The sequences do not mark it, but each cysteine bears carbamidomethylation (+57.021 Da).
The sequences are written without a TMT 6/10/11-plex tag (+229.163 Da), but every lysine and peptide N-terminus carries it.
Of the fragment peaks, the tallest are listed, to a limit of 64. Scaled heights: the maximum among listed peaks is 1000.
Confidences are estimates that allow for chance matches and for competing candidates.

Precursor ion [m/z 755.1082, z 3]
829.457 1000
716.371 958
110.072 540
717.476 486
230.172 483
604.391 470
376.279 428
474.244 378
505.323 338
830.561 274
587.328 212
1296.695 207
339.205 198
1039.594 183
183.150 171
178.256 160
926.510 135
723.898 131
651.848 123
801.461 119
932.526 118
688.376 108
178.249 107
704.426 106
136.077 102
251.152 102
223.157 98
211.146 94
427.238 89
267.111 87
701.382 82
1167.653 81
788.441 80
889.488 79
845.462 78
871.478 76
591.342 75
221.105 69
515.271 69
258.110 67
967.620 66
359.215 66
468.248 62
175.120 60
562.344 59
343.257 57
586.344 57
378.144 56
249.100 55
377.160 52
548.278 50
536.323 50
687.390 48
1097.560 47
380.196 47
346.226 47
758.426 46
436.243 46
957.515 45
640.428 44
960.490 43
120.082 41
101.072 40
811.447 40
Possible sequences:
- EDIQ[+0.9840]LPIQEHLIVEK [almost certain, 99%]
Mods: deamidation on Q4; Molecular formula: C97[13C]8H173N21[15N]2O31; Explained intensity: 76%; Protein match: Small ribosomal subunit protein uS4 (rpsD, B8G1Z3); Position in protein: 191-205; Protein's organism: Desulfitobacterium hafniense; Neutral mass: 2262.303 Da; Order taken from the database: none
Peak identities:
mz,ion
376.279,y1
505.323,y2
604.391,y3
717.476,y4
830.561,y5
967.620,y6
359.215,b1
474.244,b2
587.328,b3
716.371,b4
829.457,b5
926.510,b6
1039.594,b7
1167.653,b8
1296.695,b9
811.447,b5-H2O
688.376,a4
801.461,a5
183.150,int LP-CO
211.146,int LP
223.157,int HL-CO
249.100,int EH-H2O
251.152,int HL
258.110,int QE
267.111,int EH
339.205,int PIQ
380.196,int EHL
468.248,int PIQE
101.072,imm(Q)
110.072,imm(H)
230.172,cleaved tag

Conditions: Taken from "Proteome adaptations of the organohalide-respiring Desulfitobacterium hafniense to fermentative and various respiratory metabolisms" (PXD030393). Taxon: Desulfitobacterium hafniense DCB-2. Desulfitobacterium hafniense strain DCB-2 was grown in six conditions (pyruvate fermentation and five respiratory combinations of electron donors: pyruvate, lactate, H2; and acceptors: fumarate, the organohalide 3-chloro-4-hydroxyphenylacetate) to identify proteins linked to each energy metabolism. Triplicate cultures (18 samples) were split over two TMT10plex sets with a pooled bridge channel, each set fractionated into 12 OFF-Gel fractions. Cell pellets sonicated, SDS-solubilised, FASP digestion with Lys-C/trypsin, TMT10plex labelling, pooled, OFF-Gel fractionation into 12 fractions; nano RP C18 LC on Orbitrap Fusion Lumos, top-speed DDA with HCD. Sample conditions: strain: DCB-2; material: cells; extract: OFF-Gel peptide fraction; fraction: 01. Proteins were subjected to digestion with trypsin. Spectra were recorded on Orbitrap Fusion Lumos using HCD fragmentation.